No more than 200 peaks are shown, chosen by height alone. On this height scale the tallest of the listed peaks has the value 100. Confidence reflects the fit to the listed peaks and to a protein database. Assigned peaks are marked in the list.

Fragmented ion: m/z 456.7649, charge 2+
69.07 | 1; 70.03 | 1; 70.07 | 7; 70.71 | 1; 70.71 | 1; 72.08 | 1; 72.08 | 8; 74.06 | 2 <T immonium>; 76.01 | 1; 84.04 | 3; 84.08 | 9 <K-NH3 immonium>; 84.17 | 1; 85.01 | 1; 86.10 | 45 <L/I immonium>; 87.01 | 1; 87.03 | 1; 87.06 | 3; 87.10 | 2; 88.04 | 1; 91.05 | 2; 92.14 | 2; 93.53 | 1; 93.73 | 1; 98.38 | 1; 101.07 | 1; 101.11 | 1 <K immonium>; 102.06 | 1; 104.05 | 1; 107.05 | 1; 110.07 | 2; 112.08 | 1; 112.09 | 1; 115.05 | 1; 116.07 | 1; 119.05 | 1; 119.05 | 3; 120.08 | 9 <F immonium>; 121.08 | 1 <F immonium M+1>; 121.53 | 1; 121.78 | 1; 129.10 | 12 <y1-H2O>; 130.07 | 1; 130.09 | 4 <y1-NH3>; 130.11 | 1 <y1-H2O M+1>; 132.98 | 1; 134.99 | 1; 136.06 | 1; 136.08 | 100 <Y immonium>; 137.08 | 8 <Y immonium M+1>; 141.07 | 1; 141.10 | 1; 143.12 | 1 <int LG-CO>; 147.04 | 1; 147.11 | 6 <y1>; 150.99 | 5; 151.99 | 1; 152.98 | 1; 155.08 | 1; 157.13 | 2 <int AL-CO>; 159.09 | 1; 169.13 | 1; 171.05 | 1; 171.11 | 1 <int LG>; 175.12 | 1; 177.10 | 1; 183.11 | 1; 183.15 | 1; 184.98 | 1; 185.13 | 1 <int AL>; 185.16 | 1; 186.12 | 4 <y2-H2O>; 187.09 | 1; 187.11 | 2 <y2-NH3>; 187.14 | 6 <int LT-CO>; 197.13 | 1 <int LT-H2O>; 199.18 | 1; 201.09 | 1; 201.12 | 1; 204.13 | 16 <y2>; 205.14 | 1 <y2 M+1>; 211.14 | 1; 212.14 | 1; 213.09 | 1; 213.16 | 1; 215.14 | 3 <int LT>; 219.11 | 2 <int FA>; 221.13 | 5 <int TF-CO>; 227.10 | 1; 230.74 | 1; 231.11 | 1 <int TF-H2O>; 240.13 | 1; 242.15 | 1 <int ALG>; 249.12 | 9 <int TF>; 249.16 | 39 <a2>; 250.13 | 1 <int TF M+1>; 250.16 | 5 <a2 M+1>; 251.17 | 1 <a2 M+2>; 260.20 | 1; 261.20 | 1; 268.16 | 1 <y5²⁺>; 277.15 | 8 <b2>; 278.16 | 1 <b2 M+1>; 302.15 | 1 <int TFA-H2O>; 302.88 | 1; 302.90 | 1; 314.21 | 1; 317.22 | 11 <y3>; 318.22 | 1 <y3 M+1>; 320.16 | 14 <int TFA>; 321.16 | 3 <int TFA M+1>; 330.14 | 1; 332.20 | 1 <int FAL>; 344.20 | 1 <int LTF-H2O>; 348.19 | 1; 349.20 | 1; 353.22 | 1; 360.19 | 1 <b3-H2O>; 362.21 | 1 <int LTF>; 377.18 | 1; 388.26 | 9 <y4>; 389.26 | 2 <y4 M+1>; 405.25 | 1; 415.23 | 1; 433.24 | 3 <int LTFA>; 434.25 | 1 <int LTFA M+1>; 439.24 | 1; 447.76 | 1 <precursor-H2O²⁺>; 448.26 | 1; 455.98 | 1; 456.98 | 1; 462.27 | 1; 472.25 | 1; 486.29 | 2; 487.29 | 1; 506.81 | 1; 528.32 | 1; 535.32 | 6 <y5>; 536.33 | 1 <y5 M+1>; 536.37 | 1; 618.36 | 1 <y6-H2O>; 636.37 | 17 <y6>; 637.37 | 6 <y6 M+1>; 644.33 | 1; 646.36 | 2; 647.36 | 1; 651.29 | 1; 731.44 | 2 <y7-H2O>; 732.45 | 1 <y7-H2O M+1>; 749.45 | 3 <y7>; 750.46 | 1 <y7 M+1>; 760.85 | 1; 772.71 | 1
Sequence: YLTFALGK (prob. 99%)
Mods: none
Precursor error: +3.9 ppm
Intensity explained: 83%
Cleavages seen: 7 of 7
Neutral mass: 911.515 Da
Order taken from the database: none

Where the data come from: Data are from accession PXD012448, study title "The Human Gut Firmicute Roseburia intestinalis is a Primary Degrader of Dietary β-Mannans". Species sampled: Roseburia intestinalis L1-82. Sample details: strain: L1-82; genome: PRJNA30005; medium: YCFA with 0.5% glucose; time: mid-exponential phase. The proteins had been digested by trypsin. Instrument: Q Exactive (fragmentation by HCD).